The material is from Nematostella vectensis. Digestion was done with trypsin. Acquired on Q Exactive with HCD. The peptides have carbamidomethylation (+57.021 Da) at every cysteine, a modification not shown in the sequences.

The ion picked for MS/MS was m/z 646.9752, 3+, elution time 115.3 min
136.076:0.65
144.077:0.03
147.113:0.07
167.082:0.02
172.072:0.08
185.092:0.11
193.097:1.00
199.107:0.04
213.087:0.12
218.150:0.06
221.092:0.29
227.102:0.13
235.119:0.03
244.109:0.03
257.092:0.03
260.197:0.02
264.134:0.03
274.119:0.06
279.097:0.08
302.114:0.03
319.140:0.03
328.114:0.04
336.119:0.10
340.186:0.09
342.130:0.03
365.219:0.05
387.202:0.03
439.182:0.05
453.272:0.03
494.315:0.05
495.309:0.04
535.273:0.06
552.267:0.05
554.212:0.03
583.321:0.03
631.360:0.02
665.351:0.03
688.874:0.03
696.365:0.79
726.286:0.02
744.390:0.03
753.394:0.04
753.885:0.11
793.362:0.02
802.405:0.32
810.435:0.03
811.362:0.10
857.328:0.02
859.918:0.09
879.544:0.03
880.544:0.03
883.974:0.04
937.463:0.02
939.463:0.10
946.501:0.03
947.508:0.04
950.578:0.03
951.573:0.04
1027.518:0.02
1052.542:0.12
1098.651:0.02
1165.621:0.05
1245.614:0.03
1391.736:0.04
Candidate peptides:
#1 GYDPDPEILKDAMEFAK (0.99)
Modified residues: none
Elemental formula: C87H131N19O29S
Precursor error: -2.2 ppm
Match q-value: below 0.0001
Protein: ornithine carbamoyltransferase (NEMVEDRAFT_v1g182282, A7RV06)
Taxon: Nematostella vectensis
Order not fixed by the main ion series: G1-Y2, P6-E7, D11-E14
Marked peaks: 193.097 a2, 696.365 y12++, 136.076 imm(Y), 802.405 y14++, 221.092 b2, 227.102 int(PE), 213.087 int(DP), 1052.542 y9, 753.885 y13++, 185.092 int(DP-CO), 336.119 b3, 939.463 y8, 811.362 y7, 340.186 int(PEI), 859.918 y15++, 279.097 int(YD), 147.113 y1, 218.150 y2, 535.273 y14+++, 365.219 y3, 1165.621 y10, 439.182 int(PDPE), 552.267 int(PDPEI), 328.114 int(DPD), 199.107 int(PE-CO), 1391.736 y12, 453.272 int(PEIL), 583.321 y10++, 342.130 int(DPE), 665.351 int(PDPEIL), 793.362 y7-H2O